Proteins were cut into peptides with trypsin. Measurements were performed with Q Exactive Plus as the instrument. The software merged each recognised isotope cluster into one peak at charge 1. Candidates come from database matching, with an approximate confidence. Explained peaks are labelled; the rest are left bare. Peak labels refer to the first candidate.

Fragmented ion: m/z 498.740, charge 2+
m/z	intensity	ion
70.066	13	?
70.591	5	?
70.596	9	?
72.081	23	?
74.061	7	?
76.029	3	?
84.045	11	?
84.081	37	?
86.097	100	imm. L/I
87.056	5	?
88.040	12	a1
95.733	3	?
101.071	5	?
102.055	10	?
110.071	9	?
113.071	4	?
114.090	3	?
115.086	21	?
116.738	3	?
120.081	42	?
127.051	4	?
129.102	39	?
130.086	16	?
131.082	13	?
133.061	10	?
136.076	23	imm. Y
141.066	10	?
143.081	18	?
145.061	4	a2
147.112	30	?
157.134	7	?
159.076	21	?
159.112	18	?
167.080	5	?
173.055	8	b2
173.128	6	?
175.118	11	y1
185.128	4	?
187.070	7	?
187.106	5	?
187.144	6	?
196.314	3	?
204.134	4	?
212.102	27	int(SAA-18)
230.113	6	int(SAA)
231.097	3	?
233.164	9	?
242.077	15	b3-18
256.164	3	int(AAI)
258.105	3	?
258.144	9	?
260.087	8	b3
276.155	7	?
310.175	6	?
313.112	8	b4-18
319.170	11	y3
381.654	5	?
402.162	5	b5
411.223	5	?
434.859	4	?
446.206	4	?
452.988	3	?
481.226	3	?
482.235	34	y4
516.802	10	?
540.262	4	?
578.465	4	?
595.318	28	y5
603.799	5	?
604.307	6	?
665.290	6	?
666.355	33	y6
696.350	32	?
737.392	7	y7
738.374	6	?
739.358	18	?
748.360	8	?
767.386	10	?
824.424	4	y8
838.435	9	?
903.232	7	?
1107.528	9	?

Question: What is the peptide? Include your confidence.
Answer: DGSAAIYGSR
Confidence: 0.99